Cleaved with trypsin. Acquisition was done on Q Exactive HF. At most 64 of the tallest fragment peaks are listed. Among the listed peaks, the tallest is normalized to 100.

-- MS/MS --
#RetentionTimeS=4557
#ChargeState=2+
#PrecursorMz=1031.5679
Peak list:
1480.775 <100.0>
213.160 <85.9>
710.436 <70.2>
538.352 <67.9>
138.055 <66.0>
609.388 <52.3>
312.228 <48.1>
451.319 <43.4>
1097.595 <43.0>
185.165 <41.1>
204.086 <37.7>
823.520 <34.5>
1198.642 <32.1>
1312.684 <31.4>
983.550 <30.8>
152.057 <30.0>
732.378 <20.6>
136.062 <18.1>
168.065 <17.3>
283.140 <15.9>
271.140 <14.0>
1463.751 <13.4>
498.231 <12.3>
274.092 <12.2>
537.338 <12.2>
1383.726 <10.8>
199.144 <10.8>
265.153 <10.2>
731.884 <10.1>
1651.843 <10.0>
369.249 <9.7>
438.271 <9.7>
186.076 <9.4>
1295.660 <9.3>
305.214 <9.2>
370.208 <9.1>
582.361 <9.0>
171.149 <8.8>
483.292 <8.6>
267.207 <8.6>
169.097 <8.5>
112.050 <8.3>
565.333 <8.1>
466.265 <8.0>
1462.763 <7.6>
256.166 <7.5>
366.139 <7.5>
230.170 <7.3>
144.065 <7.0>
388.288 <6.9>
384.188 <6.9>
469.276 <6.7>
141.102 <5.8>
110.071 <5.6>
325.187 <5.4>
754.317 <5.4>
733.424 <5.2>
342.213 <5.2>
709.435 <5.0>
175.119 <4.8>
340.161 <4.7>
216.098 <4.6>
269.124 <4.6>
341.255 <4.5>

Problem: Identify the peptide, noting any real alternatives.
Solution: VIVVGNPANTNC[+57.0215]LTASK[+304.2071] (prob. 99%)

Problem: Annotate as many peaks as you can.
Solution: 141.102 is int. PA-CO, 169.097 is int. PA, 171.149 is int. VV-CO, 185.165 is a2, 199.144 is int. VV, 213.160 is b2, 216.098 is int. NT, 256.166 is int. VVG, 269.124 is int. GNP, 271.140 is int. VGN, 283.140 is int. NPA, 305.214 is intact tag, 312.228 is b3, 340.161 is int. GNPA, 369.249 is int. IVVG, 370.208 is int. VVGN, 384.188 is int. PANT, 451.319 is y1, 498.231 is int. PANTN, 538.352 is y2, 565.333 is b6-NH3, 582.361 is b6, 609.388 is y3, 710.436 is y4, 731.884 is y11-H2O^2, 732.378 is y11-NH3^2, 733.424 is b8-NH3, 823.520 is y5, 983.550 is y6, 1097.595 is y7, 1198.642 is y8, 1295.660 is y9-NH3, 1312.684 is y9, 1383.726 is y10, 1462.763 is y11-H2O, 1463.751 is y11-NH3, 1480.775 is y11, 1651.843 is y13

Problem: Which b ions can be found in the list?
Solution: b2, b3 and b6.

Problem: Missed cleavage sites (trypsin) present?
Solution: Zero missed sites.

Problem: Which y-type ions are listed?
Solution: y1, y2, y3, y4, y5, y6, y7, y8, y9, y10, y11 and y13.